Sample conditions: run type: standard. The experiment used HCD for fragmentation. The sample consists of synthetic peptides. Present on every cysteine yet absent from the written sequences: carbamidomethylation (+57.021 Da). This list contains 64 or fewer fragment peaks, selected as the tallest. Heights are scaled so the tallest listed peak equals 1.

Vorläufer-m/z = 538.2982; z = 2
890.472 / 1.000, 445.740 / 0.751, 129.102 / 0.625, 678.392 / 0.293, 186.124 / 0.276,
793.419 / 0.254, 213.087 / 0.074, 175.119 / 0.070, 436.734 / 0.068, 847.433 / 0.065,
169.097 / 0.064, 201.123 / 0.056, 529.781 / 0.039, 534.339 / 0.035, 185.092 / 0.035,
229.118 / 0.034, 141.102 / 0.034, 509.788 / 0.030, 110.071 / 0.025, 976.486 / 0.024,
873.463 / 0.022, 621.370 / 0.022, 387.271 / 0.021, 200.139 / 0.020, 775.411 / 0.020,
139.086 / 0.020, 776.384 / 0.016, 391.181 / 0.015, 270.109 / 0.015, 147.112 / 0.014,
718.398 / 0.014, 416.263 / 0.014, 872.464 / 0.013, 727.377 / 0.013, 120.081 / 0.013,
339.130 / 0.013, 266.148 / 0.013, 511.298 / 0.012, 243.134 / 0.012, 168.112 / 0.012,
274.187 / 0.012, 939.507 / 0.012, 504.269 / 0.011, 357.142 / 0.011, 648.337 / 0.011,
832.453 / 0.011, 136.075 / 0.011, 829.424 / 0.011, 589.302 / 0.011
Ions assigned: 175.119 [y1] | 274.187 [y2] | 387.271 [y3] | 534.339 [y4] | 621.370 [y5] | 678.392 [y6] | 793.419 [y7] | 890.472 [y8] | 445.740 [y8 2+] | 509.788 [y9 2+] | 186.124 [b2] | 775.411 [y7-H2O] | 872.464 [y8-H2O] | 436.734 [y8-H2O 2+] | 168.112 [b2-H2O] | 169.097 [b2-NH3] | 266.148 [b3-NH3] | 529.781 [p-NH3 2+] | 185.092 [internal PD-CO] | 213.087 [internal PD] | 270.109 [internal PDG] | 357.142 [internal PDGS] | 120.081 [Imm-F]
Likeliest peptide: GKPDGSFLVR
Certainty: 0.99
Other candidates: none found
Mods: none
Chemical formula: C48H78N14O14
Bonds covered: 9 of 9
Residues the ladder does not order: none